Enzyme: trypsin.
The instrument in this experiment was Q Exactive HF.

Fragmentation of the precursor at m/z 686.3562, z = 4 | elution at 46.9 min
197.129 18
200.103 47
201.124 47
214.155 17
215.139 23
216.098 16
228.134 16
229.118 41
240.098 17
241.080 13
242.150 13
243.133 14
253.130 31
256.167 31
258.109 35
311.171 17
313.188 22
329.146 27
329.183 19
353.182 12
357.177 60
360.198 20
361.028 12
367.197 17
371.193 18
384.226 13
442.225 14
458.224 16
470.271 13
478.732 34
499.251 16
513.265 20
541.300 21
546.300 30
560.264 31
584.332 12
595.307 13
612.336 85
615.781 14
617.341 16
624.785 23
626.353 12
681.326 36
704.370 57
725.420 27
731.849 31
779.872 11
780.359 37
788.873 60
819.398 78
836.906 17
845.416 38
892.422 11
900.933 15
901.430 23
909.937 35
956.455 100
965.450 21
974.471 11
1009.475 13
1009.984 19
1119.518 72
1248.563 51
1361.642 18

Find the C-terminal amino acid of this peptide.
R = arginine.

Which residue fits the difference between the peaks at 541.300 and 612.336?
The spacing of 71.036 matches alanine (A), whose residue mass is 71.037.

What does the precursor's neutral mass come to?
By the relation M = (m/z − 1.00728) × 4, M is 2741.396 Da.

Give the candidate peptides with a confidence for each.
VEQIAAIAQELNTLEYHDSASVNAR
Match confidence: 0.99
Other candidates: none

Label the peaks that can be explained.
360.20 (y3), 546.30 (y5), 617.34 (y6), 704.37 (y7), 819.40 (y8), 956.46 (y9), 478.73 (y9 2+), 1119.52 (y10), 560.26 (y10 2+), 1248.56 (y11), 624.79 (y11 2+), 1361.64 (y12), 681.33 (y12 2+), 731.85 (y13 2+), 788.87 (y14 2+), 845.42 (y15 2+), 909.94 (y16 2+), 1009.48 (y18 2+), 229.12 (b2), 357.18 (b3), 541.30 (b5), 612.34 (b6), 725.42 (b7), 615.78 (y11-H2O 2+), 779.87 (y14-H2O 2+), 780.36 (y14-NH3 2+), 836.91 (y15-NH3 2+), 900.93 (y16-H2O 2+), 901.43 (y16-NH3 2+), 965.45 (y17-NH3 2+), 595.31 (b6-NH3), 201.12 (a2), 329.18 (a3), 197.13 (int. TL-H2O), 200.10 (int. AQ), 214.16 (int. QI-CO), 215.14 (int. TL), 216.10 (int. NT), 228.13 (int. LN), 240.10 (int. EQ-H2O), 242.15 (int. QI), 243.13 (int. EL), 256.17 (int. IAA), 258.11 (int. EQ), 313.19 (int. QIA), 329.15 (int. AQE), 353.18 (int. EQI-H2O), 371.19 (int. EQI), 384.23 (int. QIAA), 458.22 (int. ELNT), 1009.98 (y18 2+ isotope)

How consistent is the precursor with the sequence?
The calculated m/z comes out at 686.3478, for an error of +12.3 ppm.